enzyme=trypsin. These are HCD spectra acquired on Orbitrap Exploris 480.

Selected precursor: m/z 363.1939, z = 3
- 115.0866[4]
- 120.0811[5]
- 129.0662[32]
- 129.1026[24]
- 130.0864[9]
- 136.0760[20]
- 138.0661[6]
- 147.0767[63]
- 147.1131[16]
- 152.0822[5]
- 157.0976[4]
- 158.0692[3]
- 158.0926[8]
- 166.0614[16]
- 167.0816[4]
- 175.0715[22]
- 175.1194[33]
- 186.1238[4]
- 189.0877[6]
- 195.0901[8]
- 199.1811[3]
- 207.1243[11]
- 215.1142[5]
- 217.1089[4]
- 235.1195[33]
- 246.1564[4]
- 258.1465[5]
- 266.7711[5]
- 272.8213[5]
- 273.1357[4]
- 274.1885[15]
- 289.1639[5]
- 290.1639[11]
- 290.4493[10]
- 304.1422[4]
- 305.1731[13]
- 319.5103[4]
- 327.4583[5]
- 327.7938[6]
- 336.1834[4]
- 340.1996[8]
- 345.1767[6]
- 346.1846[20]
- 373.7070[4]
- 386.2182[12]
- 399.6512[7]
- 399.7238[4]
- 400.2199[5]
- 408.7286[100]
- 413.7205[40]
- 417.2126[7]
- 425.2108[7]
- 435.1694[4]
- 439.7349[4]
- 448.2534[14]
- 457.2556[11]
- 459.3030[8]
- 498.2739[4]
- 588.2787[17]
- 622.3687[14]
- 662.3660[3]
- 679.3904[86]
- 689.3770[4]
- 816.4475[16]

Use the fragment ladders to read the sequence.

The precursor ion (m/z 363.1939, charge 3+) has a neutral mass of 1086.560 Da.

With water plus a proton (19.018) as the starting point, the y ladder from the C-terminus reads:
y1 175.1194: +156.1016 = R
y2 274.1885: +99.0691 = V
y3 459.3030: +185.1145 = K(+57.02)
y4 622.3687: +163.0657 = Y
y5 679.3904: +57.0217 = G
y6 816.4475: +137.0571 = H
Going from the last y ion to the whole peptide (MH+): 271.12 = maybe D + R; order not shown

These singly charged ions give only part of the sequence: [gap 271.12]HGYK[Carbamidomethyl]VR.

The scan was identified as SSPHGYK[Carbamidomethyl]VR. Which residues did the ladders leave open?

The gap of 271.12 is SSP, calculated 271.117.
Whole peptide: calculated 1086.557 Da, measured 1086.560.

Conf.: 90%
Fragment assignments: 136.0760 = Y immonium; 147.0767 = a2; 158.0926 = y1-NH3; 175.0715 = b2; 175.1194 = y1; 195.0901 = int HG; 207.1243 = int PH-CO; 235.1195 = int PH; 272.8213 = y6^3; 274.1885 = y2; 305.1731 = y7^3; 340.1996 = y5^2; 400.2199 = y6-NH3^2; 408.7286 = y6^2; 448.2534 = int YK[Carbamidomethyl]V; 457.2556 = y7^2; 459.3030 = y3; 622.3687 = y4; 662.3660 = y5-NH3; 679.3904 = y5; 816.4475 = y6